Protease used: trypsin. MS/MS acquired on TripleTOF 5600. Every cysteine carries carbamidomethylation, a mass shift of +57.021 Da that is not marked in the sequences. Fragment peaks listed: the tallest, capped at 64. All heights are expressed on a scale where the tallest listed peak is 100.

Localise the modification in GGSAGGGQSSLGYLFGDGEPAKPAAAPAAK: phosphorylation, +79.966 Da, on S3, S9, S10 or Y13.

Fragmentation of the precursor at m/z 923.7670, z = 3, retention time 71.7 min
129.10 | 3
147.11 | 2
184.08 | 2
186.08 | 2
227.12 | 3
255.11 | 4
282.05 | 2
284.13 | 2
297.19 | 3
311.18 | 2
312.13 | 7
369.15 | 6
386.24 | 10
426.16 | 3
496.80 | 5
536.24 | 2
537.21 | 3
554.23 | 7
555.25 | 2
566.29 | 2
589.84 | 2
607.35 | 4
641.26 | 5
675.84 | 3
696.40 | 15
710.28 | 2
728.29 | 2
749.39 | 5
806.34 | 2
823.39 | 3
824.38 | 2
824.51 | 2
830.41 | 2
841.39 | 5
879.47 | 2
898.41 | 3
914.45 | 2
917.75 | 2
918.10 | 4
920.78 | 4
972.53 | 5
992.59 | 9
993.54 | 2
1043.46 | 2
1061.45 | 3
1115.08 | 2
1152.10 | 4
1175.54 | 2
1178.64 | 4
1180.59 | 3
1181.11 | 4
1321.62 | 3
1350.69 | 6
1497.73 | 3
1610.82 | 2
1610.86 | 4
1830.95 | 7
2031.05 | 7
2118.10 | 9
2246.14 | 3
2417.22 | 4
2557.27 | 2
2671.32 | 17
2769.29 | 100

Take y24^2 at 1152.10, y22 at 2118.10 and y26 at 2417.22: this evidence fits S3 and not S9. It is S3, and not S10, that fits y21 at 2031.05, y22 at 2118.10 and y26 at 2417.22. Supporting ion data: y19 at 1830.95, y21 at 2031.05 and y22 at 2118.10. Fit: S3, not Y13. Modification site S3, peptide GGS[Phospho]AGGGQSSLGYLFGDGEPAKPAAAPAAK.

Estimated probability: 99%
Identified fragments:
129.10 y1-H2O
255.11 b4-H3PO4
282.05 b3
284.13 internal GEP
297.19 internal PAK
312.13 b5-H3PO4
369.15 b6-H3PO4
386.24 y4
496.80 y11^2
554.23 b8-H3PO4
589.84 y13^2
641.26 b9-H3PO4
675.84 y15^2
696.40 y8
728.29 b10-H3PO4
749.39 y16^2
824.51 y9
841.39 b11-H3PO4
898.41 b12-H3PO4
917.75 p-H2O^3
918.10 p-NH3^3
972.53 y20^2
992.59 y11
1061.45 b13-H3PO4
1115.08 y23-NH3^2
1152.10 y24^2
1178.64 y13
1180.59 y25^2
1321.62 b15-H3PO4
1350.69 y15
1610.86 y17
1830.95 y19
2031.05 y21
2118.10 y22
2246.14 y23
2417.22 y26
2557.27 y28-H3PO4
2769.29 p